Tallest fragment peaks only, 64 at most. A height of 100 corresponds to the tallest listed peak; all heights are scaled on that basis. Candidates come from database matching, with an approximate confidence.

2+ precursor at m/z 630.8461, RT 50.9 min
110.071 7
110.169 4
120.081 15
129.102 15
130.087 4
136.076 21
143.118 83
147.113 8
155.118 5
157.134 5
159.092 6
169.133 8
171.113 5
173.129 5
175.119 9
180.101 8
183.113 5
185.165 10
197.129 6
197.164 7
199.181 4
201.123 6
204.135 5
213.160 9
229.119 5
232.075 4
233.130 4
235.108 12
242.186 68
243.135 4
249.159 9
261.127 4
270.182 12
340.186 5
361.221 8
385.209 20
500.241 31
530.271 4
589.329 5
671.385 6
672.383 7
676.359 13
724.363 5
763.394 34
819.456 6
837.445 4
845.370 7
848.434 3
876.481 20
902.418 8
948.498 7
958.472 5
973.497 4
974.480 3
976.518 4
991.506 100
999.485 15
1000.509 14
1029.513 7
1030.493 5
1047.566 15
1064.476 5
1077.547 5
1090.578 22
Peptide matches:
1. [Carbamidomethyl]-LVDLSSLDSVR 75%
Precursor neutral mass: 1259.678 Da
Interpreted peaks: 175.119 = y1 | 361.221 = y3 | 589.329 = y5 | 676.359 = y6 | 763.394 = y7 | 876.481 = y8 | 991.506 = y9 | 1090.578 = y10 | 171.113 = b1 | 270.182 = b2 | 385.209 = b3 | 973.497 = y9-H2O | 974.480 = y9-NH3 | 143.118 = a1 | 242.186 = a2 | 173.129 = internal LS-CO | 183.113 = internal LS-H2O | 201.123 = internal LS | 229.119 = internal DL

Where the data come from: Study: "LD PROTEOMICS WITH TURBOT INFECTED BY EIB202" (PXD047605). Species of origin: Scophthalmus maximus. Conditions of this sample: material: liver lipid droplets; time: 48 hours post-injection; treatment: PBS injection (control). Digestion was done with trypsin. The fragmentation method was HCD, and the measurements were made on Q Exactive HF.